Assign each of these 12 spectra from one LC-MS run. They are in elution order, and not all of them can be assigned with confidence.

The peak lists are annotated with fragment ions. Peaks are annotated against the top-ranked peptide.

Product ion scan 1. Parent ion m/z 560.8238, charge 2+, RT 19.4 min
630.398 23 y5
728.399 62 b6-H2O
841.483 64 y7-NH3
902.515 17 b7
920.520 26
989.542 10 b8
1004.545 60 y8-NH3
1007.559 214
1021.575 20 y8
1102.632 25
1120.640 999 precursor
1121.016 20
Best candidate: VYIDRVRSL [0.99]

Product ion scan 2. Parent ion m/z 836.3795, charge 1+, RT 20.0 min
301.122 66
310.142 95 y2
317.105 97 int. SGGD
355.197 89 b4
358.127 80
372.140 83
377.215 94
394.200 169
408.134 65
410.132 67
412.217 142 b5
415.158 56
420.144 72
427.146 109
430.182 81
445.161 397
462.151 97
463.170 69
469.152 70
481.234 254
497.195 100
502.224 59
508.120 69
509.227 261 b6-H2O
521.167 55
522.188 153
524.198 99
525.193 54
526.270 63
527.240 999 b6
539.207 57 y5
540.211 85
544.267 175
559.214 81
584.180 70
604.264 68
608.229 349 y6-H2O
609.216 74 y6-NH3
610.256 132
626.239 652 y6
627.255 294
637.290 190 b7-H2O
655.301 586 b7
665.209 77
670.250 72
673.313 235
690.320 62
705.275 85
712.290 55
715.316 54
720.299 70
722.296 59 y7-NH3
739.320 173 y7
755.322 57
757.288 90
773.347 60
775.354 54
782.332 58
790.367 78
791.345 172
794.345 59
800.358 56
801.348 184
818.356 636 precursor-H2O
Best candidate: PLSGGDQY [0.99]

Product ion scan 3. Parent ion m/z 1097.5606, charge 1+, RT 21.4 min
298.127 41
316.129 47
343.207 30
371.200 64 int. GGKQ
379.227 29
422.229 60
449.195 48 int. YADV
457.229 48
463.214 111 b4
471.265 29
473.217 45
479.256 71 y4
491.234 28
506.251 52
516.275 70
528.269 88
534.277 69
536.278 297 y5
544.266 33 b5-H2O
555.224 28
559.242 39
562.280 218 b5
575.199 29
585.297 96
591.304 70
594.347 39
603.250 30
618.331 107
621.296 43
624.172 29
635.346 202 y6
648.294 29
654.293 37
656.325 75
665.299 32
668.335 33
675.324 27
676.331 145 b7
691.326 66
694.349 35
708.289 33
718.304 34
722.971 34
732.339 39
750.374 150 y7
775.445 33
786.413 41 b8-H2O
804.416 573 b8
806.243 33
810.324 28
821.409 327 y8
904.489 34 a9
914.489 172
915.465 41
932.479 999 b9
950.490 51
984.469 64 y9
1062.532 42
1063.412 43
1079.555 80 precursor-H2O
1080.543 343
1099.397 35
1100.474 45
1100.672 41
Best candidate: LYADVGGKQF [0.99]

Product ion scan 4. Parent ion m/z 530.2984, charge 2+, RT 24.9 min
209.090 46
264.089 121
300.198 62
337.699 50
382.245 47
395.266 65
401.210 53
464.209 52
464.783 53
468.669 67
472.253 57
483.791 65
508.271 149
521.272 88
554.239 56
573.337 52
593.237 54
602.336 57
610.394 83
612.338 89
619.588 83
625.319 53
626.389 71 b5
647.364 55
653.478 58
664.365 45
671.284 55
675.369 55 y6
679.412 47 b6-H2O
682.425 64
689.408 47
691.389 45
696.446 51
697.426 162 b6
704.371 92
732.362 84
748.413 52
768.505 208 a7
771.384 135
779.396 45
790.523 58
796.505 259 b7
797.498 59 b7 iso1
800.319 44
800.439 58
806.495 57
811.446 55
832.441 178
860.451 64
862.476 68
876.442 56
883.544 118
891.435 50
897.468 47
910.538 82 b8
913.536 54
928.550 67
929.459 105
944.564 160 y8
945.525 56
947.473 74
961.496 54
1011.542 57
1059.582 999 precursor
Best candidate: DLRKLAVNM [0.90]

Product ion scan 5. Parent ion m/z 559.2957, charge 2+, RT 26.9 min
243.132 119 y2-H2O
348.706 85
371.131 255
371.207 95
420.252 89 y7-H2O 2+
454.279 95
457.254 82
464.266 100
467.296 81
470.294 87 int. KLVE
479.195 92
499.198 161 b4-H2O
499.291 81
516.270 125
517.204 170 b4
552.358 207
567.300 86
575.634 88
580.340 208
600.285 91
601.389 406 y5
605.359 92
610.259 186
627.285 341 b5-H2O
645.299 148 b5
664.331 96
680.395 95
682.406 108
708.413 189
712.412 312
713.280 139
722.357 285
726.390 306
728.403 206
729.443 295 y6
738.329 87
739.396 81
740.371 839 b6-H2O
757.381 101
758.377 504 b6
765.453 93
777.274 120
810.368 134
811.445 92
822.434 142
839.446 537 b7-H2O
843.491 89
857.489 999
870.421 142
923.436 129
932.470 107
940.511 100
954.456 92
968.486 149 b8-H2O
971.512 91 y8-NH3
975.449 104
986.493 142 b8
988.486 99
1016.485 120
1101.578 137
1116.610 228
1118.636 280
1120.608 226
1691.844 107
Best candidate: EMQQKLVEL [0.99]

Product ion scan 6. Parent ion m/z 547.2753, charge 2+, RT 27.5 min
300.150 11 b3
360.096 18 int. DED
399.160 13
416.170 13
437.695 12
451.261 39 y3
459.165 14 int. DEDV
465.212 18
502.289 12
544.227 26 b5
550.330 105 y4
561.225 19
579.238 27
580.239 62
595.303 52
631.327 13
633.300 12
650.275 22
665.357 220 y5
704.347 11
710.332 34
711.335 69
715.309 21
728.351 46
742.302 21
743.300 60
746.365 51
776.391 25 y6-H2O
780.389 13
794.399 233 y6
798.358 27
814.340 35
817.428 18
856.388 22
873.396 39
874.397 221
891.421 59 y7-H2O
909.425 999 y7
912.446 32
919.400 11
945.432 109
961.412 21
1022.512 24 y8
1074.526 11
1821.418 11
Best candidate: AIDEDVLRY [0.99]

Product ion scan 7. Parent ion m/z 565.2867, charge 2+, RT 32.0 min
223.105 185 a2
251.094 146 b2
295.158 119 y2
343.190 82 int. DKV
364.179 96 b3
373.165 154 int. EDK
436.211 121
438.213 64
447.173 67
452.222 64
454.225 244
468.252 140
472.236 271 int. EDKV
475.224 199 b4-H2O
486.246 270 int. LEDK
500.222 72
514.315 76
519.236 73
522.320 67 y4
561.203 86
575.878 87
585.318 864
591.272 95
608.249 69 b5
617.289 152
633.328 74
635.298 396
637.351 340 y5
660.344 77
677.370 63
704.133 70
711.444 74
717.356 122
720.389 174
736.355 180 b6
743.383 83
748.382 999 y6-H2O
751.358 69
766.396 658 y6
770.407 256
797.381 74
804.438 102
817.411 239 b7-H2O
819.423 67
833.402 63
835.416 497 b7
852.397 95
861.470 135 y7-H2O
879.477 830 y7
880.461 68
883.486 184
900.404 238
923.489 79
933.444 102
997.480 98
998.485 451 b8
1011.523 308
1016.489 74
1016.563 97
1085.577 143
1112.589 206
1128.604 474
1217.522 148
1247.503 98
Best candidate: SYLEDKVYL [0.99]

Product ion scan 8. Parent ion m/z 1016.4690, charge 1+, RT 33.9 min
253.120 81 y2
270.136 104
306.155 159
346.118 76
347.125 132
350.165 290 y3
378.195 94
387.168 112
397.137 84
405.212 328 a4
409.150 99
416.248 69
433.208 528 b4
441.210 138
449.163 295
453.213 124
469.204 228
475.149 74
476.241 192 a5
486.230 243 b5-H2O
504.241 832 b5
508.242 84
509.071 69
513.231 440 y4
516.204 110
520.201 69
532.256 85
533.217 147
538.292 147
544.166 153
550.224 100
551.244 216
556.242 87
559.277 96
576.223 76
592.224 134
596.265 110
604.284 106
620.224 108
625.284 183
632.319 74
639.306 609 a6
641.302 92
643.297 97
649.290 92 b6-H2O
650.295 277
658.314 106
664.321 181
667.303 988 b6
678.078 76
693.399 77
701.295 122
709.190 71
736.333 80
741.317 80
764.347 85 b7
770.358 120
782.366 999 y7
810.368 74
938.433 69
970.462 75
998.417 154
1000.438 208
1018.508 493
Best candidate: AYPTAYPSF [0.98]

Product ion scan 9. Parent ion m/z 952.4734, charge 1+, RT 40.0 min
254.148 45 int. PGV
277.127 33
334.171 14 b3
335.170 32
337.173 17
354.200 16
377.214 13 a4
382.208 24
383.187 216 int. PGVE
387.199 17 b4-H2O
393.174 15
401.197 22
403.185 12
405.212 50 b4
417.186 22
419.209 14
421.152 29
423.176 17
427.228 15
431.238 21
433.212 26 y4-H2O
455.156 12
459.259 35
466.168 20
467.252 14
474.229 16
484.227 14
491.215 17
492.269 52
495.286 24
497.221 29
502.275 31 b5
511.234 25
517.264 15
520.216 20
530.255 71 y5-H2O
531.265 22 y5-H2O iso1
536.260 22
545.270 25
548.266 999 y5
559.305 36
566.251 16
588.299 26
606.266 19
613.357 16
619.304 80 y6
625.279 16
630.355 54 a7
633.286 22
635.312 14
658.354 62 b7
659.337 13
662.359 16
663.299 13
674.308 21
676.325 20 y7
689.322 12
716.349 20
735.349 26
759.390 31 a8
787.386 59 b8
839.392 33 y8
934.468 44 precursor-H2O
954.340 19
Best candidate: IYGAPGVEF [0.50]; alternatively LYGAPGVEF [0.50]
The sequence fits with Ile and with Leu.

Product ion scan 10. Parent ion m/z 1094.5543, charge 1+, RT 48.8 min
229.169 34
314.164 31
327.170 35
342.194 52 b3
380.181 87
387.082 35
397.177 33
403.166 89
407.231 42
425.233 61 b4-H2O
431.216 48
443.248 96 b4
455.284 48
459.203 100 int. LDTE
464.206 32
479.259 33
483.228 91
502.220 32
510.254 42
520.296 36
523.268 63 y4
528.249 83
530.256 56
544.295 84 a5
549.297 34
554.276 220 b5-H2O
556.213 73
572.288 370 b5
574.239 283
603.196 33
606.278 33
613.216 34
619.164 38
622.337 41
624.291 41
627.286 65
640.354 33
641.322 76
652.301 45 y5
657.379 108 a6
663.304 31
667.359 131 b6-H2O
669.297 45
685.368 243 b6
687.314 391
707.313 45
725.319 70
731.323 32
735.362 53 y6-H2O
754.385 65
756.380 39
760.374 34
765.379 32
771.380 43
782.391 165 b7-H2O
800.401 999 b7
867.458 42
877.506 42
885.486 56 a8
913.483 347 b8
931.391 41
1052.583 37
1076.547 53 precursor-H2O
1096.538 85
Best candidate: LLDTELDLY [0.99]

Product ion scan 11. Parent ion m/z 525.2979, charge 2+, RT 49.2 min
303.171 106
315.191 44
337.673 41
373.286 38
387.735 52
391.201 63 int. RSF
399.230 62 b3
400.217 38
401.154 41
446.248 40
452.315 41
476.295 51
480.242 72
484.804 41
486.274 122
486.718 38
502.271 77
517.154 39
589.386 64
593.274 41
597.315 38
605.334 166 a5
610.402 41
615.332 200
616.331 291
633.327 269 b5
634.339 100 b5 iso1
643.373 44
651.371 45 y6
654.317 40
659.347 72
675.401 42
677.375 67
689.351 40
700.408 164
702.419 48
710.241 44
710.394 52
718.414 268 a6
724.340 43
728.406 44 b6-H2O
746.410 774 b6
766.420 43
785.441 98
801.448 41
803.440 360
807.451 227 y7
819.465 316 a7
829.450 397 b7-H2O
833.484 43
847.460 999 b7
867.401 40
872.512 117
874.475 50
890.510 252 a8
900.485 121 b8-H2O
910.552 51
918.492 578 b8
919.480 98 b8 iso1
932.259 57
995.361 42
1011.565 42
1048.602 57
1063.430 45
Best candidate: ELRSFLTAL [0.99]

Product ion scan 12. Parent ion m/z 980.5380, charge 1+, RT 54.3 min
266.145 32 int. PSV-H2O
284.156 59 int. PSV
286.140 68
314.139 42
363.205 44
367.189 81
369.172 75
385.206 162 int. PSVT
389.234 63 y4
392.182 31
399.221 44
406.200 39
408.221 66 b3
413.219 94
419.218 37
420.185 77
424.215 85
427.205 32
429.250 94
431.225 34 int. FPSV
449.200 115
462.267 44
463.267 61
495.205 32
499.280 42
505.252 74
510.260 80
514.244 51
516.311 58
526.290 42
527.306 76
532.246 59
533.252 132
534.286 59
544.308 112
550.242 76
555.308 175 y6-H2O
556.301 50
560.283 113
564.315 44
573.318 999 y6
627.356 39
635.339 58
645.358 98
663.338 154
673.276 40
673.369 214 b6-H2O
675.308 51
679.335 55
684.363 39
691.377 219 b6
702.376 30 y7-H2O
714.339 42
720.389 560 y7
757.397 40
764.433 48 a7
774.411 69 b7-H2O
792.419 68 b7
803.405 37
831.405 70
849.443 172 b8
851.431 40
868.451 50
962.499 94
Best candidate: IFFPSVTGI [0.99]

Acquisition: The sample analysed here came from Homo sapiens. Pleural effusion cells lysed; HLA class I complexes immunoprecipitated with W6/32 on Protein A resin, eluted with 10% acetic acid, filtered through a 5 kDa cutoff; Evosep One Whisper 20 SPD, timsTOF Pro 2 DDA with iRT peptides. Experimental condition: material: pleural effusion cells; clinical group: epithelioid malignant pleural mesothelioma; extract: HLA class I peptides (W6/32 immunoprecipitation). Enzyme field: none; sample not digested. For these measurements the instrument was Bruker Daltonics timsTOF series.